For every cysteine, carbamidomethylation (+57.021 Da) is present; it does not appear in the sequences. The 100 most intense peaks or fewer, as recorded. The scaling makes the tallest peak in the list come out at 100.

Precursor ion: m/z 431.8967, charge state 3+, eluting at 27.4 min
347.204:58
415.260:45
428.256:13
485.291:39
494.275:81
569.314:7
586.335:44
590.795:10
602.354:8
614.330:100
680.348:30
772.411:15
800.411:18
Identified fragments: [(347.20, "y3 +TAR"), (494.28, "y4 +F"), (680.35, "y5 +W"), (428.26, "b4"), (485.29, "b5 +G"), (614.33, "b6 +E"), (800.41, "b7 +W"), (586.34, "a6"), (772.41, "a7")]
Shortlist:
* RLSAGEWFTAR, 0.99
Modifications: none
Monoisotopic mass: 1292.6626 Da
Mass error: +4.4 ppm
Backbone bonds with an ion: 5 of 10

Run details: The sample was sourced from Arabidopsis thaliana. The sample: material: rosette leaf, StrepTactin affinity eluate. Digested with trypsin. Data were collected on Q Exactive.